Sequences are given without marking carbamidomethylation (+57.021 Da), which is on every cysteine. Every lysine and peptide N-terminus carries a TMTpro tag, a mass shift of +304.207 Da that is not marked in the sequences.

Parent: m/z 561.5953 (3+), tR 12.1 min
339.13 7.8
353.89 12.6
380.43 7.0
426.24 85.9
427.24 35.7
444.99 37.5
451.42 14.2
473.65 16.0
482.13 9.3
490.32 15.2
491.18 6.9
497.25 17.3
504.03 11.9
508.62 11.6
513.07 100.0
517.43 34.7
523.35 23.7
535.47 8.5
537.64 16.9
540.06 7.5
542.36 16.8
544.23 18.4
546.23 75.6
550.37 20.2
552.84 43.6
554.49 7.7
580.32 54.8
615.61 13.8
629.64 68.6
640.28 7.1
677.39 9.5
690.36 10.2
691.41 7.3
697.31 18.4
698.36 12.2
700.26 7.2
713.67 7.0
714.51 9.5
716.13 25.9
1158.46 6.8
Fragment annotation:
b5-H3PO4++ 380.43
y4+ 426.24
b6-H3PO4++ 444.99
b7-H3PO4++ 473.65
b2+ 490.32
y9++ 497.25
y10-H3PO4++ or b7-H2O++ 513.07
b3-NH3+ 544.23
y10-H2O++ 552.84
b9++ 629.64
y6+ 640.28
b4+ 690.36
y7+ 697.31
b8+ 1158.46
Matches:
1. GQAES[Phospho]EGDVPGPR | confident, 99%
Molecular formula: C60[13C]7H109N18[15N]2O28P; Matched intensity: 49%; Protein match: Cell growth regulator with EF hand domain protein 1 (Cgref1, Q8R1U2); Location: 224-236; Organism: Mus musculus; Order not fixed by the main ion series: G1-Q2, A3-E4, S5-E6, P10-R13

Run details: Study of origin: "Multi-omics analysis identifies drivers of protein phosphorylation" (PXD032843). Taxon: Mus musculus. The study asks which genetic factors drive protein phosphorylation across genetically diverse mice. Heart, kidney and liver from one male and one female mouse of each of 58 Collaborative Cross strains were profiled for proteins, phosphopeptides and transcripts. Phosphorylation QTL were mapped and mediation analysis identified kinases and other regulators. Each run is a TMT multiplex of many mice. Recorded for this sample: strain: Collaborative Cross strains (mixed in multiplex); material: kidney; treatment: fasted 6 hours; extract: Fe-NTA phosphopeptide enrichment; multiplexed samples: male and female mice of 58 Collaborative Cross strains plus pooled reference. The peptides result from digestion with trypsin. How were the ions fragmented? By CID. The fragment scans are low resolution (about ±0.5 m/z).